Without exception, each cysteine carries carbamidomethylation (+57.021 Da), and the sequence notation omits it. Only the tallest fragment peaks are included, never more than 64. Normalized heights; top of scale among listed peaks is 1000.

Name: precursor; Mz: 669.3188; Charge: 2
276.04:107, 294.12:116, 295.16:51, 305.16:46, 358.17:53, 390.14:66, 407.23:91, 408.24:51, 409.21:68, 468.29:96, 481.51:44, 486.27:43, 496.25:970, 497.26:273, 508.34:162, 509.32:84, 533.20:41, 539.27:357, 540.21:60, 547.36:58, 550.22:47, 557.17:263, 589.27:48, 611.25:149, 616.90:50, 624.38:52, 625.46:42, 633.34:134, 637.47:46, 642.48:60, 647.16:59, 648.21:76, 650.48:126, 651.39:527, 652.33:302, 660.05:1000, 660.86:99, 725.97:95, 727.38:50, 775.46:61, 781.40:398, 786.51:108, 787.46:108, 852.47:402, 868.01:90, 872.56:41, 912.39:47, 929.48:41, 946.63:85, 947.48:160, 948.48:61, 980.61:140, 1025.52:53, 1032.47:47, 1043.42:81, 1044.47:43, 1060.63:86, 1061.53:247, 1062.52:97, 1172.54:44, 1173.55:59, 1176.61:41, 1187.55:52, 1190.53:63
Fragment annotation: 305.16 is y2-NH3 | 358.17 is b3 | 409.21 is y3 | 468.29 is b4-H2O | 486.27 is b4 | 496.25 is y4 | 497.26 is y4 13C | 539.27 is b5-H2O | 547.36 is y10++ | 557.17 is b5 | 611.25 is y5 | 660.05 is precursor-H2O++ | 727.38 is b7 | 781.40 is y7 | 852.47 is y8 | 912.39 is b9-NH3 | 929.48 is b9 | 980.61 is y9 | 1190.53 is y11-H2O
Proposed peptides:
1. EDIQAIGDSSFR, 99%
Mods: none
Calculated mass: 1336.6259 Da
Precursor error: -2.1 ppm
Share of listed intensity explained: 52%
Protein match: Uncharacterized membrane protein YvbJ (yvbJ, O32247)
Residues: 228-239
Neutral mass: 1336.623 Da

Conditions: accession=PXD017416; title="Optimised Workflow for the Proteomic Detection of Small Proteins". The analysed material came from Bacillus subtilis subsp. subtilis str. 168. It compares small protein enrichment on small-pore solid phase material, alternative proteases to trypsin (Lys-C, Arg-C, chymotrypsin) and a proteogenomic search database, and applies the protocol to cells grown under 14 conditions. Sample conditions: strain: 168 trp+; material: cells; extract: trypsin digest; method: LTQ Orbitrap Elite, CID. Cleaved with trypsin. MS2 fragmentation method: CID. Expect fragment mass errors of up to 0.5 m/z.